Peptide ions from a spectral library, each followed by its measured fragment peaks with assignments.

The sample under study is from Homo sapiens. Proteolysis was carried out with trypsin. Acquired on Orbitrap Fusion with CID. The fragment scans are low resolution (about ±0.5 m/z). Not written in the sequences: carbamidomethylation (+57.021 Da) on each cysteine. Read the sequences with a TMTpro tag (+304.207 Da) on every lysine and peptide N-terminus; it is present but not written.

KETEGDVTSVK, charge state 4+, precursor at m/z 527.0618
(275.84, 3) <y2(2+)>;(319.33, 3) <y3(2+)>;(369.77, 4);(370.39, 2);(388.32, 1);(423.61, 1);
(447.50, 1);(450.52, 4);(451.36, 56) <y1>;(452.33, 11) <y1 13C>;(453.41, 2);(456.78, 13);
(484.56, 4) <b3(2+)>;(490.44, 21);(501.23, 1);(504.18, 2);(507.55, 26);(511.77, 6);
(513.58, 44);(518.31, 40);(540.55, 2);(546.64, 100);(547.86, 1);(550.44, 11) <y2>;
(551.52, 4) <y2 13C>;(552.63, 27);(635.03, 6) <b6(2+)>;(636.07, 1);(637.48, 5) <y3>;(638.43, 2) <y3 13C>;
(684.59, 15) <b7(2+)>;(685.57, 2);(726.05, 2);(735.06, 9) <b8(2+)>;(735.89, 2);(738.54, 1);
(769.59, 23) <b9-H2O(2+)>;(770.58, 5);(778.61, 7) <b9(2+)>;(779.45, 2)
Certainty: 0.99

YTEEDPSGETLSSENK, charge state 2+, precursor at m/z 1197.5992
(371.27, 18);(372.29, 4);(565.46, 3) <y2>;(566.21, 4);(625.20, 3);(646.10, 9);
(698.47, 3) <b3>;(709.28, 3);(825.25, 3);(826.27, 14);(826.90, 14);(827.54, 50) <b4>;
(831.26, 5);(834.80, 7);(835.61, 6);(843.35, 3);(868.56, 6) <y5>;(911.14, 3);
(915.64, 3);(941.55, 3);(942.50, 38) <b5>;(943.55, 6) <b5 13C>;(948.67, 5);(950.58, 6);
(981.81, 5) <y6>;(982.68, 3) <y6 13C>;(1003.58, 3);(1008.73, 8);(1009.70, 4);(1010.76, 21);
(1011.87, 100);(1012.65, 76);(1013.86, 3);(1019.04, 6);(1020.25, 24);(1021.08, 7);
(1072.17, 3);(1073.66, 15);(1074.29, 12);(1078.85, 3);(1079.81, 4);(1082.78, 5) <y7>;
(1083.49, 3);(1099.54, 5);(1100.58, 3);(1104.79, 7);(1126.28, 3);(1136.08, 5);
(1179.59, 3);(1188.73, 3) <p-H2O(2+)>;(1210.57, 6);(1290.88, 11);(1291.81, 3);(1292.82, 3);
(1312.65, 4) <b9>;(1413.76, 3) <b10>;(1434.92, 5) <y11-H2O>;(1436.07, 3) <y11-H2O 13C>;(1452.88, 43) <y11>;(1453.90, 7) <y11 13C>;
(1459.79, 4);(1508.85, 3) <b11-H2O>;(1526.70, 3) <b11>;(1567.79, 4) <y12>
Certainty: 0.99

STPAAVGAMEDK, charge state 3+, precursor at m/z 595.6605
(261.17, 3);(366.79, 2);(376.02, 3);(388.31, 6);(389.18, 4);(404.60, 3);
(413.61, 5);(416.40, 8);(444.66, 19) <b7(2+)>;(445.31, 8);(450.27, 3);(451.34, 25) <y1>;
(452.23, 4) <y1 13C>;(468.81, 4);(470.49, 3);(471.32, 5);(478.00, 11) <y6(2+)>;(480.39, 100) <b8(2+)>;
(481.63, 3);(488.17, 4);(497.27, 3);(504.22, 4);(527.46, 3) <y7(2+)>;(537.28, 3);
(545.05, 11);(545.96, 64) <b9(2+)>;(547.10, 4);(548.27, 5);(549.19, 2);(560.46, 7);
(564.70, 5);(565.58, 4);(566.34, 46) <y2>;(567.28, 9) <y2 13C>;(574.40, 5);(577.58, 6);
(580.89, 3);(581.92, 3);(584.17, 4);(586.41, 12);(587.17, 4);(589.50, 6);
(603.18, 2);(610.46, 26) <b10(2+)>;(618.64, 3);(659.09, 2);(661.44, 5) <b4>;(667.83, 9) <b11(2+)>;
(677.42, 6) <y3-H2O>;(694.14, 3);(695.39, 31) <y3>;(696.36, 9) <y3 13C>;(697.36, 2);(732.49, 6) <b5>;
(733.40, 2) <b5 13C>;(808.53, 2);(826.48, 7) <y4>;(827.63, 2) <y4 13C>;(831.52, 17) <b6>;(832.46, 9) <b6 13C>;
(888.64, 3) <b7>;(954.52, 4) <y6>;(959.66, 10) <b8>;(960.66, 4) <b8 13C>
Certainty: 0.99